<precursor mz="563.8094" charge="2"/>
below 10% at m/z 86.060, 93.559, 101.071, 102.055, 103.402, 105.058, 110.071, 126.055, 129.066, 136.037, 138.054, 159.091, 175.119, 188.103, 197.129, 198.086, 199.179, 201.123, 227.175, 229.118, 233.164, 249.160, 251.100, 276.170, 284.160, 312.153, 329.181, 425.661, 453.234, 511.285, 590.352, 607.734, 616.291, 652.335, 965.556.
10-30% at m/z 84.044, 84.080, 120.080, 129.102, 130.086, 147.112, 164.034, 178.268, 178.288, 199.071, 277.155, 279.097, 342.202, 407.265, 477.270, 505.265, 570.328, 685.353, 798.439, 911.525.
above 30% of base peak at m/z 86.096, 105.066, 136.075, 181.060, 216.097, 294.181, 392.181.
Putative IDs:
- SQILDYLFK (99%)
Molecular formula: C54H83N11O15 | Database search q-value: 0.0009 | Organism: Homo sapiens | Neutral mass: 1125.604 Da | Order taken from the database: S1-Q2
Marked peaks: 84.04 = immonium Q-NH3; 84.08 = immonium K-NH3; 86.10 = immonium L/I; 101.07 = immonium Q; 120.08 = immonium F; 129.10 = y1-H2O; 130.09 = y1-NH3; 136.08 = immonium Y; 147.11 = y1; 188.10 = a2; 198.09 = b2-H2O; 199.07 = b2-NH3; 199.18 = int IL-CO; 201.12 = int LD-CO; 216.10 = b2; 227.18 = int IL; 229.12 = int LD; 251.10 = int DY-CO; 276.17 = y2-H2O; 277.16 = y2-NH3; 279.10 = int DY; 294.18 = y2; 312.15 = b3-NH3; 329.18 = b3; 342.20 = int ILD; 392.18 = int LDY; 407.27 = y3; 505.27 = int ILDY; 511.29 = y8-H2O^2+; 570.33 = y4; 685.35 = y5; 798.44 = y6; 911.53 = y7

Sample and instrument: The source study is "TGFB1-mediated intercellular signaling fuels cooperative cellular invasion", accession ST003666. Taxonomy: Homo sapiens. Sample conditions: material: conditioned medium; strain: follower subpopulation. Digestion was done with trypsin. The instrument was Thermo Orbitrap Fusion Lumos Tribrid, and the fragmentation method was HCD.